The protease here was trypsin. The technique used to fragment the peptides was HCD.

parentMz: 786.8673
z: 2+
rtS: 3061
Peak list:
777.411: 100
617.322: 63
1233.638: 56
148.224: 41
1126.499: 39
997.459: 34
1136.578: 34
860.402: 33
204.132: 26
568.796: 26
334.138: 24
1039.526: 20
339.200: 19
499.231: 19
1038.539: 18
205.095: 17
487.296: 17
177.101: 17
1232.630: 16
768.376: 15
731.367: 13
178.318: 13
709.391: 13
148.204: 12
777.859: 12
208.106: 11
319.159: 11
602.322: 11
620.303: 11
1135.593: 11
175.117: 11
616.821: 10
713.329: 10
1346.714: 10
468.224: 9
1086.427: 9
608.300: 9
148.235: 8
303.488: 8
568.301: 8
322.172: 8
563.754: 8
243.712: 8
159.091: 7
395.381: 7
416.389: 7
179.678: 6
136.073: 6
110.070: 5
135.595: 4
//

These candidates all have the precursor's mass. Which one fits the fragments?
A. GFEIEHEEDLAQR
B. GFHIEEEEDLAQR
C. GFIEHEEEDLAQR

A (GFEIEHEEDLAQR).

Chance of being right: 99%
Fragment matches: 175.12: y1+, 487.30: y4+, 602.32: y5+, 731.37: y6+, 860.40: y7+, 997.46: y8+, 499.23: y8++, 1126.50: y9+, 563.75: y9++, 620.30: y10++, 205.10: b2+, 334.14: b3+, 713.33: b6+, 1086.43: b9+, 177.10: a2+, 777.86: parent-H2O++, 110.07: Imm-H